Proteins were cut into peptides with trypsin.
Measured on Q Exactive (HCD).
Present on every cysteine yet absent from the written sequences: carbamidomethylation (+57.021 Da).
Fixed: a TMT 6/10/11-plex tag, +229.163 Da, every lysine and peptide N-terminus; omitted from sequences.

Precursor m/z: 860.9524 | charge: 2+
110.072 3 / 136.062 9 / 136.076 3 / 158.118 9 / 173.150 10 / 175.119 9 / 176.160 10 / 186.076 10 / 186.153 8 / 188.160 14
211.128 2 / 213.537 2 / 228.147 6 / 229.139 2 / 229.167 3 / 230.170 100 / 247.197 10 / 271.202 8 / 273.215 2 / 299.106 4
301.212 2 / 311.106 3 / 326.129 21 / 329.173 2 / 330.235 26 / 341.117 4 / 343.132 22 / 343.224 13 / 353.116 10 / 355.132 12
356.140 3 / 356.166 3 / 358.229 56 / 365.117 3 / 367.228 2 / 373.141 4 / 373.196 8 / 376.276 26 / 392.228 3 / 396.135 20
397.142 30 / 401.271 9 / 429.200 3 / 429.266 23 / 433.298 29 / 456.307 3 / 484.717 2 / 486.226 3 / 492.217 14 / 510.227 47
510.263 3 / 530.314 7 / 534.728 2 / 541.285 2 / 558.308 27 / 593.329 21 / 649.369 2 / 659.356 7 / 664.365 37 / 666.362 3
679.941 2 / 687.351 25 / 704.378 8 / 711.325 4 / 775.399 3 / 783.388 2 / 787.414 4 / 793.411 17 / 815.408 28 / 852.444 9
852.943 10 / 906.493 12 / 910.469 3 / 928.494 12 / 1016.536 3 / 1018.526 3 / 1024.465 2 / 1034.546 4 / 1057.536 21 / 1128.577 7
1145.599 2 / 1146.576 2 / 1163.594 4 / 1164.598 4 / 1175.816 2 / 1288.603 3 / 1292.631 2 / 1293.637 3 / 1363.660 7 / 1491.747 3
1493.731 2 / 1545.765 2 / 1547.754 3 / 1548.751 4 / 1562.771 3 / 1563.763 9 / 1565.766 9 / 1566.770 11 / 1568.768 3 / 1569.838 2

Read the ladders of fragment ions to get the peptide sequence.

The precursor's neutral mass is 1719.890 Da, given m/z 860.9524 and charge 2+.

Beginning at water plus a proton (19.018), read the y ions from the C-terminus:
y1 376.276: +357.258 = K(+229.16)
y2 433.298: +57.022 = G
y3 593.329: +160.031 = C(+57.02)
y4 664.365: +71.036 = A
y5 793.411: +129.046 = E
y6 906.493: +113.082 = L/I
y7 1034.546: +128.053 = Q
y8 1163.594: +129.048 = E
y9 1292.631: +129.037 = E
From the final y ion to the whole peptide (MH+): 428.27 = a gap consistent with A + Q, after taking off the terminal +229.16

b ladder from the N-terminus, baseline proton = 1.007:
b1 358.229: +357.222 = Q with the terminal +229.16
b2 429.266: +71.037 = A
b3 558.308: +129.042 = E
b4 687.351: +129.043 = E
b5 815.408: +128.057 = Q
b6 928.494: +113.086 = L/I
b7 1057.536: +129.042 = E
b8 1128.577: +71.041 = A
b9 1288.603: +160.026 = C(+57.02)
Going from the last b ion to the whole peptide (MH+ minus water): 414.28 = a gap consistent with G + K(+229.16)

QAEEQLEACGK is the matched peptide, and its calculated mass is 1719.887 Da. These steps cannot tell L from I.

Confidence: near certain
Peak labels: whole tag at 230.170, a1 at 330.235, b1 at 358.229, y1 at 376.276, a2 at 401.271, b2 at 429.266, y2 at 433.298, a3 at 530.314, b3-NH3 at 541.285, b3 at 558.308, y3 at 593.329, a4 at 659.356, y4 at 664.365, b4 at 687.351, y5-H2O at 775.399, a5 at 787.414, y5 at 793.411, b5 at 815.408, p-NH3 2+ at 852.444, p-NH3 2+ isotope at 852.943, y6 at 906.493, b6 at 928.494, y7-H2O at 1016.536, y7 at 1034.546, b7 at 1057.536, b8 at 1128.577, y8-NH3 at 1146.576, y8 at 1163.594, y8 isotope at 1164.598, b9 at 1288.603, y9 at 1292.631, y9 isotope at 1293.637